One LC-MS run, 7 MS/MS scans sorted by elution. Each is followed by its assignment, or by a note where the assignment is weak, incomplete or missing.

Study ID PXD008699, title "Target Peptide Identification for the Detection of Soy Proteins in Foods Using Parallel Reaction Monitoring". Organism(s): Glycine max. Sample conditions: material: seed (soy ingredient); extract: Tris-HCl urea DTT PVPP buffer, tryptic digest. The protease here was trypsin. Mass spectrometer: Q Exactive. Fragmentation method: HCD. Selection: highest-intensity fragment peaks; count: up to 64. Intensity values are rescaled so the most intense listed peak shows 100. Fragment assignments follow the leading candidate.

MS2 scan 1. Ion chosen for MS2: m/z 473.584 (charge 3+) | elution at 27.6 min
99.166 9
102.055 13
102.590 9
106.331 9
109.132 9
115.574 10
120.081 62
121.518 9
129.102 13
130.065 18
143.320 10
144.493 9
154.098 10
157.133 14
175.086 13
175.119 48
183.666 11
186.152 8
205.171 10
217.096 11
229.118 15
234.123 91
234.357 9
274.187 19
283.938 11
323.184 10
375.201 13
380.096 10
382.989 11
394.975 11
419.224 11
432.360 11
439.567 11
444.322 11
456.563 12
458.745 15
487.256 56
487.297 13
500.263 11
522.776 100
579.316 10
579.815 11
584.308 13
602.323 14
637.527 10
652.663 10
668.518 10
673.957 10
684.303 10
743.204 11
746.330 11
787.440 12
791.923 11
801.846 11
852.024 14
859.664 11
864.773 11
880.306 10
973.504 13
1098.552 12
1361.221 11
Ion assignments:
175.119 → y1 +R
274.187 → y2 +V
487.297 → y4 +NV
602.323 → y5 +D
787.440 → y6 +K[Carbamidomethyl]
458.745 → y7++ +E
973.504 → y8 +G
487.256 → y8++
522.776 → y9++ +A
579.316 → y10++ +L
375.201 → b3 +NFL
234.123 → a2
102.055 → immonium E
120.081 → immonium F
579.815 → y10++ 13C
Potential peptides:
* NFLAGEK[Carbamidomethyl]DNVVR (75%)
* something else (25%)

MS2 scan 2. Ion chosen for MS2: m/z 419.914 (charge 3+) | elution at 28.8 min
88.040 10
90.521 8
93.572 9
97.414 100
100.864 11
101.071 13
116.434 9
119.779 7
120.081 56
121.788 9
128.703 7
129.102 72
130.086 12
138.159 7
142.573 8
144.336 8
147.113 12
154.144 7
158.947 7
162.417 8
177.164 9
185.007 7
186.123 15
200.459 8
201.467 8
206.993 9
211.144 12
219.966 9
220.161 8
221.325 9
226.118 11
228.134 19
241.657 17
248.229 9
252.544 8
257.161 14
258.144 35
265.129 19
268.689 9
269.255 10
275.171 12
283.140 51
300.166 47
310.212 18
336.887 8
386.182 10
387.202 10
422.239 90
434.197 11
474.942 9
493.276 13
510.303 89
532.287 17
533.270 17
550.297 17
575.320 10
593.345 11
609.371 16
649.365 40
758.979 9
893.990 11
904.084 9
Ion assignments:
147.113 → y1 +K
275.171 → y2 +Q
422.239 → y3 +F
550.297 → y4 +Q
649.365 → y5 +V
300.166 → b2 +NK[Carbamidomethyl]
510.303 → b4 +PL
609.371 → b5 +V
129.102 → y1-H2O
130.086 → y1-NH3
257.161 → y2-H2O
258.144 → y2-NH3
532.287 → y4-H2O
533.270 → y4-NH3
283.140 → b2-NH3
493.276 → b4-NH3
211.144 → internal PL
228.134 → internal VQ
310.212 → internal PLV
101.071 → immonium Q
120.081 → immonium F
Potential peptides:
* NK[Carbamidomethyl]PLVVQFQK (40%)
* [Carbamidomethyl]-NKPLVVQFQK (30%)
* something else (30%)

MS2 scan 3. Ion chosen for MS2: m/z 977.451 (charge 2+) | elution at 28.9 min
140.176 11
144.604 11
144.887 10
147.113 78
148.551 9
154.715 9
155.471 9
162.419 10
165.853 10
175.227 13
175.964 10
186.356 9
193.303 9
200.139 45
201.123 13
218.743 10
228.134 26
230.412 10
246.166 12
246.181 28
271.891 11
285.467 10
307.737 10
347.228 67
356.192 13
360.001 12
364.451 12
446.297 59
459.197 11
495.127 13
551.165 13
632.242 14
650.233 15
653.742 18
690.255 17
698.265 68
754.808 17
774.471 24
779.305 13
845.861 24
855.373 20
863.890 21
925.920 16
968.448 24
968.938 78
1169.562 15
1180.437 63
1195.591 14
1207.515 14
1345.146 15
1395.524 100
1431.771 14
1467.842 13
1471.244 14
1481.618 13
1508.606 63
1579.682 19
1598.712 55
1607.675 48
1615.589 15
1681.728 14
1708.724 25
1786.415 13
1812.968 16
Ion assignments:
147.113 → y1 +K
246.181 → y2 +V
347.228 → y3 +T
446.297 → y4 +V
774.471 → y8
1169.562 → y11 +E[Cation:Na]ED
1598.712 → y15
863.890 → y16++ +Q
228.134 → b2 +NL
356.192 → b3 +Q
1180.437 → b10
1395.524 → b13 +SGA
1508.606 → b14 +I
1607.675 → b15 +V
1708.724 → b16 +T
855.373 → y16-NH3++
200.139 → a2
1579.682 → a15
968.448 → parent-H2O++
968.938 → parent-NH3++
201.123 → internal VT
Potential peptides:
* NLQGENEEEDSGAIVTVK and a sodium ion in place of a proton (+21.982 Da), position not fixed by the fragments (90%)

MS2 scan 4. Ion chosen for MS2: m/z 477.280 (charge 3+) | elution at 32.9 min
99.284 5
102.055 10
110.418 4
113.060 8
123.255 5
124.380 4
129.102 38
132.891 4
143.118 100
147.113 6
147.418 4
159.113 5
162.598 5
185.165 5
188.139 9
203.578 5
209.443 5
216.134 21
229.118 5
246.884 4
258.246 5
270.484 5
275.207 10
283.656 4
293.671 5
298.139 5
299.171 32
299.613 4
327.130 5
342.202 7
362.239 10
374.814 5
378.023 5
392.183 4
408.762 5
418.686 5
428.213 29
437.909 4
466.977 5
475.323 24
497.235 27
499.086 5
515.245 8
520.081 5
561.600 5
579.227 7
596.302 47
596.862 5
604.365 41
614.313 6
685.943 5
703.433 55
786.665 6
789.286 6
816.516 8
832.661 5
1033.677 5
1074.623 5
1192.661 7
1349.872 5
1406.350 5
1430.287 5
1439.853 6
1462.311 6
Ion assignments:
147.113 → y1 +K
275.207 → y2 +K
362.239 → y3 +S
475.323 → y4 +I
604.365 → y5 +E
703.433 → y6 +V
816.516 → y7 +I
408.762 → y7++
299.171 → b2 +[Carbamidomethyl]-LQ
428.213 → b3 +E
515.245 → b4 +S
614.313 → b5 +V
129.102 → y1-H2O
497.235 → b4-H2O
596.302 → b5-H2O
143.118 → a1
188.139 → internal SK-CO
216.134 → internal SK
229.118 → internal VE
342.202 → internal IVE
102.055 → immonium E
Potential peptides:
* [Carbamidomethyl]-LQESVIVEISKK (75%)
* something else (25%)

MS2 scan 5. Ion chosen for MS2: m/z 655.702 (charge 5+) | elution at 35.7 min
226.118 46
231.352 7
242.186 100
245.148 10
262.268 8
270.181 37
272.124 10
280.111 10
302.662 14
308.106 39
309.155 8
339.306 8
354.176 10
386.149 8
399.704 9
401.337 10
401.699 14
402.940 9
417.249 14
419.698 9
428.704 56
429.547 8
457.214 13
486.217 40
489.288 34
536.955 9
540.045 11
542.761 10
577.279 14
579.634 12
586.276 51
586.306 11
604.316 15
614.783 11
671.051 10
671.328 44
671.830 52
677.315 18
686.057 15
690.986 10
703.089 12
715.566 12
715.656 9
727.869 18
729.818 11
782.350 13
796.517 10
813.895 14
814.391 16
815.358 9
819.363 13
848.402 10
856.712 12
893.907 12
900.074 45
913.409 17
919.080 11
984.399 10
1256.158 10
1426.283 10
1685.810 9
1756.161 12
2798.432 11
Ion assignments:
489.288 → y4
245.148 → y4++
604.316 → y5 +D
302.662 → y5++
428.704 → y7++ +HD
486.217 → y8++ +D
542.761 → y9++ +I
586.276 → y10++ +S
671.328 → y12++ +GI
727.869 → y13++ +I
813.895 → y15++ +GD
893.907 → y16++ +C[Carbamidomethyl]
677.315 → y18+++ +DK
715.656 → y19+++ +D
782.350 → y21+++ +AE
900.074 → y24+++ +PQQ
270.181 → b2 +[Carbamidomethyl]-LV
417.249 → b3 +F
577.279 → b4 +C[Carbamidomethyl]
586.306 → y5-H2O
419.698 → y7-H2O++
242.186 → a2
226.118 → internal PQ
280.111 → internal FC[Carbamidomethyl]-CO
308.106 → internal FC[Carbamidomethyl]
354.176 → internal PQQ
386.149 → internal C[Carbamidomethyl]PQ
671.830 → y12++ 13C
814.391 → y15++ 13C
Potential peptides:
* [Carbamidomethyl]-LVFC[Carbamidomethyl]PQQAEDDKC[Carbamidomethyl]GDIGISIDHDDGTRR (75%)
* something else (25%)

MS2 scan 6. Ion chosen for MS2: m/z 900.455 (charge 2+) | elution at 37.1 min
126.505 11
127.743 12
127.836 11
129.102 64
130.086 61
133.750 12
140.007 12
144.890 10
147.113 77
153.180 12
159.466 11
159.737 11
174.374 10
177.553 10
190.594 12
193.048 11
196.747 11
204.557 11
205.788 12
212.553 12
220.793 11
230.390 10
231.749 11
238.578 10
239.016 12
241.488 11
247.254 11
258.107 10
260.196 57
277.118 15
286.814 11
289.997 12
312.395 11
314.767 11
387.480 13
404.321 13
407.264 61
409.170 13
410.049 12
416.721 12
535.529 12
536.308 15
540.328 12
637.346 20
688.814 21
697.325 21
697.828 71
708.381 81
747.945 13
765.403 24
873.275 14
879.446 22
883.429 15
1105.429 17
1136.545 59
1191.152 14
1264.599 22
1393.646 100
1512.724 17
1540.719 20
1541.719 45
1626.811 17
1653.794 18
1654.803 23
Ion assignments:
147.113 → y1 +K
260.196 → y2 +L
407.264 → y3 +F
536.308 → y4 +E
637.346 → b4
708.381 → b5 +A
765.403 → b6 +G
879.446 → b7 +N
1136.545 → b9 +QE
1264.599 → b10 +Q
1393.646 → b11 +E
697.325 → b11++
1540.719 → b12 +F
1653.794 → b13 +L
129.102 → y1-H2O
130.086 → y1-NH3
688.814 → b11-NH3++
1512.724 → a12
258.107 → internal QE
277.118 → internal EF
1654.803 → b13 13C
Potential peptides:
* [Carbamidomethyl]-RFYLAGNQEQEFLK (30%)
* something else (70%)

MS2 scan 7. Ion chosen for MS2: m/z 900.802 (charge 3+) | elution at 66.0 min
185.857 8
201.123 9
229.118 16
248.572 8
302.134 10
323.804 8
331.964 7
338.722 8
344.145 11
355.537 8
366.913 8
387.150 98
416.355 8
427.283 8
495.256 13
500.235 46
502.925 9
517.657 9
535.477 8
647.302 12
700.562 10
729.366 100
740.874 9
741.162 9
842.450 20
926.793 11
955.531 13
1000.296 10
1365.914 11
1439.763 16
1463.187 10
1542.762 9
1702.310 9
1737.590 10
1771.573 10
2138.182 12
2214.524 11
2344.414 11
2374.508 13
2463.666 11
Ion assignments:
495.256 → y4
729.366 → y6 +PH
842.450 → y7 +L
955.531 → y8 +L
1439.763 → y13
387.150 → b3 +[Carbamyl]-DLD
500.235 → b4 +I
647.302 → b5 +F
201.123 → internal LS
229.118 → internal LD
302.134 → internal SVD
Potential peptides:
* [Carbamyl]-DLDIFLSSVDINEGALLLPHFNSK (25%)
* something else (75%)